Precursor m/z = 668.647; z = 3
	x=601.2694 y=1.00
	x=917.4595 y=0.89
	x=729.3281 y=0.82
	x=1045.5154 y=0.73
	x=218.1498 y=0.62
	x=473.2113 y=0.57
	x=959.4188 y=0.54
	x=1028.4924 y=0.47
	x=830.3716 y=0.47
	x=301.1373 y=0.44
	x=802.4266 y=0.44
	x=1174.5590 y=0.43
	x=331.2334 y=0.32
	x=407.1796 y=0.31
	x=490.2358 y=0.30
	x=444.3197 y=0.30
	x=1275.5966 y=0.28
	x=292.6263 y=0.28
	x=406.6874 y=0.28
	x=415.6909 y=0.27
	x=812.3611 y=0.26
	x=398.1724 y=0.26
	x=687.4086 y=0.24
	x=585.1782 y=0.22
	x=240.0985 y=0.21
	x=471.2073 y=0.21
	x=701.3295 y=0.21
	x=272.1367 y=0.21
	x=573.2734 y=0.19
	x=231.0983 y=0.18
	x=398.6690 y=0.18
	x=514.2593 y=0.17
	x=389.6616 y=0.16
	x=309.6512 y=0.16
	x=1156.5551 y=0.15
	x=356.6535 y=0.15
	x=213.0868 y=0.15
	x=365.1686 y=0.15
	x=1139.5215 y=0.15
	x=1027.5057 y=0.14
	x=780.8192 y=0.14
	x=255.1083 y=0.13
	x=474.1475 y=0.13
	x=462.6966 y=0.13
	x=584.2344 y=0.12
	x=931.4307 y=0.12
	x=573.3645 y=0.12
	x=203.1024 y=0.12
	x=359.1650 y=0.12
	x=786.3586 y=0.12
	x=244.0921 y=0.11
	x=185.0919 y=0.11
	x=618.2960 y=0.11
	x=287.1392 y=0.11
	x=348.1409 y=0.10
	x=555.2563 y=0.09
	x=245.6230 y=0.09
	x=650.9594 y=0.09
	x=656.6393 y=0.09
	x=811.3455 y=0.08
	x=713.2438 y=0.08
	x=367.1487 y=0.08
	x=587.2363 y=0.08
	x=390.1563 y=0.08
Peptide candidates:
1) DRSNQQTEQDDNELLAK 0.99
Chemical formula: C79H130N26O35; Monoisotopic mass: 2002.9192 Da; Share of listed intensity explained: 80%; Bond coverage: 14 of 16; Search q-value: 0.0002; Source protein: Hyaluronan/mRNA-binding protein domain-containing protein (RvY_11063-1, A0A1D1VHB1); Position in protein: 470-486; Precursor neutral mass: 2002.919 Da; Residues whose order the peaks leave open: D1-R2, A16-K17
Peak assignments:
	x=601.2694 y=1.00 b5
	x=917.4595 y=0.89 y8
	x=729.3281 y=0.82 b6
	x=1045.5154 y=0.73 y9
	x=218.1498 y=0.62 y2
	x=473.2113 y=0.57 b4
	x=959.4188 y=0.54 b8
	x=1028.4924 y=0.47 y9-17
	x=830.3716 y=0.47 b7
	x=301.1373 y=0.44 b5^2+
	x=802.4266 y=0.44 y7
	x=1174.5590 y=0.43 y10
	x=331.2334 y=0.32 y3
	x=407.1796 y=0.31 b7-17^2+
	x=490.2358 y=0.30 n/a
	x=444.3197 y=0.30 y4
	x=1275.5966 y=0.28 y11
	x=292.6263 y=0.28 b5-17^2+
	x=406.6874 y=0.28 b7-18^2+
	x=415.6909 y=0.27 b7^2+
	x=812.3611 y=0.26 b7-18
	x=398.1724 y=0.26 n/a
	x=687.4086 y=0.24 y6
	x=585.1782 y=0.22 n/a
	x=240.0985 y=0.21 n/a
	x=471.2073 y=0.21 b8-18^2+
	x=701.3295 y=0.21 a6
	x=272.1367 y=0.21 b2
	x=573.2734 y=0.19 a5
	x=231.0983 y=0.18 internal-TE
	x=398.6690 y=0.18 n/a
	x=514.2593 y=0.17 y9-18^2+
	x=389.6616 y=0.16 n/a
	x=309.6512 y=0.16 n/a
	x=1156.5551 y=0.15 y10-18
	x=356.6535 y=0.15 b6-17^2+
	x=213.0868 y=0.15 internal-TE-18
	x=365.1686 y=0.15 b6^2+
	x=1139.5215 y=0.15 n/a
	x=1027.5057 y=0.14 y9-18
	x=780.8192 y=0.14 b13^2+
	x=255.1083 y=0.13 b2-17
	x=474.1475 y=0.13 internal-DDNE
	x=462.6966 y=0.13 n/a
	x=584.2344 y=0.12 b5-17
	x=931.4307 y=0.12 n/a
	x=573.3645 y=0.12 y5
	x=203.1024 y=0.12 internal-TE-28
	x=359.1650 y=0.12 b3
	x=786.3586 y=0.12 n/a
	x=244.0921 y=0.11 internal-QD
	x=185.0919 y=0.11 n/a
	x=618.2960 y=0.11 n/a
	x=287.1392 y=0.11 n/a
	x=348.1409 y=0.10 n/a
	x=555.2563 y=0.09 n/a
	x=245.6230 y=0.09 n/a
	x=650.9594 y=0.09 n/a
	x=656.6393 y=0.09 n/a
	x=811.3455 y=0.08 n/a
	x=713.2438 y=0.08 n/a
	x=367.1487 y=0.08 n/a
	x=587.2363 y=0.08 n/a
	x=390.1563 y=0.08 n/a

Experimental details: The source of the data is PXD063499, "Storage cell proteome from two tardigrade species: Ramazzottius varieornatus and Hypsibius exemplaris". Species listed for the study: Ramazzottius varieornatus and Hypsibius exemplaris. Proteins were proteolysed with trypsin. Spectra from Orbitrap Exploris 480, fragmentation method HCD.